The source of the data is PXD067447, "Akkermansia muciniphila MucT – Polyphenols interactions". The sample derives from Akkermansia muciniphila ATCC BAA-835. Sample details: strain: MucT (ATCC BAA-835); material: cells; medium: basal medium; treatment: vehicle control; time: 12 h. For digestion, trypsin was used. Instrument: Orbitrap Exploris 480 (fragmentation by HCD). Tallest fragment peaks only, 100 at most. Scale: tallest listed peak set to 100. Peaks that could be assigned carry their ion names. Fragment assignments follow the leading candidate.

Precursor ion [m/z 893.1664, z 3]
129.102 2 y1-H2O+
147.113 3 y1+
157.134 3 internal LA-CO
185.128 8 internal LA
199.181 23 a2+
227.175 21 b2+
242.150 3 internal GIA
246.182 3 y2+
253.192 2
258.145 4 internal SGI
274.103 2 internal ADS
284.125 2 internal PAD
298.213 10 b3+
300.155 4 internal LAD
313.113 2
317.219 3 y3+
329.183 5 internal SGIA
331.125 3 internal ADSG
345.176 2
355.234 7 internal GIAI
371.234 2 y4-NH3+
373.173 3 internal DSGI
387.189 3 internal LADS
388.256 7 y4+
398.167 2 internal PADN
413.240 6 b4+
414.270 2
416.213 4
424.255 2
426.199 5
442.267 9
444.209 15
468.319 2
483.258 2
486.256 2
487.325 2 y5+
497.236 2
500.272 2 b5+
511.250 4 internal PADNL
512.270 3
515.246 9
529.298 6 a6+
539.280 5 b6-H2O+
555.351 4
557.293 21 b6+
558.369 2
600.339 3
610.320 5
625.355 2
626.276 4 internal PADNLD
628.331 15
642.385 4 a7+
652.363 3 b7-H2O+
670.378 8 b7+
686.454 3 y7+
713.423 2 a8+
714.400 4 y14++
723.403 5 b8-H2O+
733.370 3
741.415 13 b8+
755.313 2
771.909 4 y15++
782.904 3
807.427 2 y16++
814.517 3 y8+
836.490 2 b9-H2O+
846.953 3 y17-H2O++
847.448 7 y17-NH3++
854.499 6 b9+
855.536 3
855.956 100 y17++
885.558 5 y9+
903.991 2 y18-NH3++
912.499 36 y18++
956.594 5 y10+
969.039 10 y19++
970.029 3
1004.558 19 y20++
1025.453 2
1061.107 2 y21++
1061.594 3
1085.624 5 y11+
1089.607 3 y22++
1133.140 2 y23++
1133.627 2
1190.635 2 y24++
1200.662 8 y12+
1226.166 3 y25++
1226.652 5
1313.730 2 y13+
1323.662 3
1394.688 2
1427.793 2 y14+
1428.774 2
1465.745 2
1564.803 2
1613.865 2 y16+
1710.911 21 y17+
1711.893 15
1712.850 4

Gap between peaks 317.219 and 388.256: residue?
The gap comes to 71.037. The residue that fits is alanine (A), residue mass 71.037.

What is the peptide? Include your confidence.
ILADSGIAIIPADNLDEAAQKAVAAVK
How sure: 99%
Close rivals: none found

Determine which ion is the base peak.
m/z 855.956 is due to y17++, that is, the last 17 residues (PADNLDEAAQKAVAAVK), charge 2+.

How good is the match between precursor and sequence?
A theoretical m/z of 893.1639 puts the error at +2.8 ppm.